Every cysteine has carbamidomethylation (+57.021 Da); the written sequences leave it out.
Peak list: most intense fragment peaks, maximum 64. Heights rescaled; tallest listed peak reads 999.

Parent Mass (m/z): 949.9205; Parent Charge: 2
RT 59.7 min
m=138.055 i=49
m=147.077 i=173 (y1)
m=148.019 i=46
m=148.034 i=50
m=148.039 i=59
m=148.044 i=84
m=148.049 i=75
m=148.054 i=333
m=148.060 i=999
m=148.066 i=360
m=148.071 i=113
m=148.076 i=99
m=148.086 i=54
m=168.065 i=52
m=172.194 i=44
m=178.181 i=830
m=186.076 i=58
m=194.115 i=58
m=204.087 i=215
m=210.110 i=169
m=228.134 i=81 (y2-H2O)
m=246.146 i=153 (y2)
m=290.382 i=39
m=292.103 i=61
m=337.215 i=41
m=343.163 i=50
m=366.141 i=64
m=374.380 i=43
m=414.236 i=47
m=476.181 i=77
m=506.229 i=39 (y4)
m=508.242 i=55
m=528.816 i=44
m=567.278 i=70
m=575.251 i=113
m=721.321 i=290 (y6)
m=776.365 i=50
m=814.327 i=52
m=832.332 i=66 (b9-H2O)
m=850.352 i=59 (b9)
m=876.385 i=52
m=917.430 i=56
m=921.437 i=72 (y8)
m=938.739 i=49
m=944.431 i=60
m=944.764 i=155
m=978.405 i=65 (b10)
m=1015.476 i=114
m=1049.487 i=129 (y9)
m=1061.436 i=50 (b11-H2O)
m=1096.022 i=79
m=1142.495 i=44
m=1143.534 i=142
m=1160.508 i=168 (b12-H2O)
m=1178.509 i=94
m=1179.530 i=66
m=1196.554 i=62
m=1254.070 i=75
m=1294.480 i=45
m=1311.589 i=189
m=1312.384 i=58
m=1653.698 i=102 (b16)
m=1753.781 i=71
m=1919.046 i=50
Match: SSDASSESVQTVSQMEVQ
Reliability: 0.90
Modifications: none
Share of listed intensity explained: 19%
Cleavages seen: 6 of 17
From protein: Oxidation resistance protein 1 (Oxr1, Q4KMM3)
Protein's organism: Mus musculus
Neutral mass: 1897.826 Da
Termini: one end was not made by the enzyme
Order taken from the database: S1-V9, T11-V12, S13-Q14, M15-E16

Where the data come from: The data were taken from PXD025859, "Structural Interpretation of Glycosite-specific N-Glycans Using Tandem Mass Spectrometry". The study develops StrucGP, an algorithm for interpreting site-specific N-glycan structures on intact glycopeptides from tandem mass spectra. Intact glycopeptides from mouse brain, Drosophila cells and a mixture of four standard glycoproteins were analysed, using different combinations of desalting and enrichment columns and exoglycosidase digestions (sialidase, fucosidase, hexosaminidase, galactosidase) to validate the structure assignments. Conditions of this sample: organism: Mus musculus; material: brain; treatment: fucosidase. The proteins were cleaved with trypsin. Data were collected with HCD fragmentation on Orbitrap Fusion Lumos.